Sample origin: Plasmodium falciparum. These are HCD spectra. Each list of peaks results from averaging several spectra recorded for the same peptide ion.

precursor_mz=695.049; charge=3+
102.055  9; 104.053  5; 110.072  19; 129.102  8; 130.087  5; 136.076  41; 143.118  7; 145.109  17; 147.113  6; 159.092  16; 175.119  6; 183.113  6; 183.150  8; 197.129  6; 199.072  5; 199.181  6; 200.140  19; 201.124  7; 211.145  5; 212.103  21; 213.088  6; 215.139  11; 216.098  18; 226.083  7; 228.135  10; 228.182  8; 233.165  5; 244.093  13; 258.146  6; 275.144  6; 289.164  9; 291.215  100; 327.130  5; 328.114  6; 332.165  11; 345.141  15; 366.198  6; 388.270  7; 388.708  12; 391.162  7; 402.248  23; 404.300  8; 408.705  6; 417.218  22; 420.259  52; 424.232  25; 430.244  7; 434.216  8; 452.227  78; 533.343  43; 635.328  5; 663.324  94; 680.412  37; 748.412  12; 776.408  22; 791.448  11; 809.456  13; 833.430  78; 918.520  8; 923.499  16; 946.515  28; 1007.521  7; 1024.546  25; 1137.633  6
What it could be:
#1 [iTRAQ4plex]-GSYPNIGLITNEFLEK[iTRAQ4plex] (prob. 0.99)
Chemical formula: C90[13C]6H151N21[15N]2O28
Matched intensity: 80%
Backbone bonds with an ion: 13 of 15
Residues the ladder does not order: G1-S2, P4-N5
Peak labels: 291.22 is y1 | 420.26 is y2 | 533.34 is y3 | 680.41 is y4 | 809.46 is y5 | 923.50 is y6 | 1024.55 is y7 | 1137.63 is y8 | 289.16 is b2 | 452.23 is b3 | 663.32 is b5 | 776.41 is b6 | 833.43 is b7 | 946.52 is b8 | 402.25 is y2-H2O | 791.45 is y5-H2O | 1007.52 is y7-NH3 | 434.22 is b3-H2O | 424.23 is a3 | 635.33 is a5 | 748.41 is a6 | 918.52 is a8 | 197.13 is int IT-H2O | 200.14 is int NI-CO | 212.10 is int PN | 215.14 is int IT | 216.10 is int TN | 226.08 is int NE-H2O | 228.14 is int NI | 244.09 is int NE | 327.13 is int TNE-H2O | 345.14 is int TNE | 391.16 is int NEF | 102.06 is imm. E | 136.08 is imm. Y | 145.11 is intact tag